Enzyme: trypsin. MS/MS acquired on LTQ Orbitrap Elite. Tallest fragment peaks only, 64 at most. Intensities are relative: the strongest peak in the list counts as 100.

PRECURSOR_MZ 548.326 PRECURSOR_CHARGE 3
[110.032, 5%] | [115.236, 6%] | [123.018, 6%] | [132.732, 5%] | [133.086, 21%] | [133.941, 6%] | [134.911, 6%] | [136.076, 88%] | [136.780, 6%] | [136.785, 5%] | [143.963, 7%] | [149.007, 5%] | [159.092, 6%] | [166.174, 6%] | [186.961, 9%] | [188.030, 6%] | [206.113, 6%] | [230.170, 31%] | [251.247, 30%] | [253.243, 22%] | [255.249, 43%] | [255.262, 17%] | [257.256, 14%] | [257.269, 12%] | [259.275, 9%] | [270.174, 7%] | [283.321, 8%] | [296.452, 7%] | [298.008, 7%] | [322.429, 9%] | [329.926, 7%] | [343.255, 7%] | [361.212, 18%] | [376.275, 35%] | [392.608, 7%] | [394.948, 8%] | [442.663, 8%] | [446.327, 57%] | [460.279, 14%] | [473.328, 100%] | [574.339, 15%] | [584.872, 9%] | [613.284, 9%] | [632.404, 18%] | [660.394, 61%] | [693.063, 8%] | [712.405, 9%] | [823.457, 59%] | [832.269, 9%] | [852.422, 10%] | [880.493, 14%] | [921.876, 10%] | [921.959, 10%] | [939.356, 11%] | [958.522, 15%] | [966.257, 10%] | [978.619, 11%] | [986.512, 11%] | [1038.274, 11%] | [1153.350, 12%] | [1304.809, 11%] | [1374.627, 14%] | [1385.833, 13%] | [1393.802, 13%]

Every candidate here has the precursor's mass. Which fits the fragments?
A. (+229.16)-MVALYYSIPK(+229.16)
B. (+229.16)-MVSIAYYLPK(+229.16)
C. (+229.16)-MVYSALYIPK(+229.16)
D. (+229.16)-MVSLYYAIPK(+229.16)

Option: D; peptide: (+229.16)-MVSLYYAIPK(+229.16).

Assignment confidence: 99%
Peak identities:
136.076,imm Y
230.170,tag ion
361.212,b1
376.275,y1
460.279,b2
473.328,y2
660.394,b4
823.457,b5
958.522,a6
986.512,b6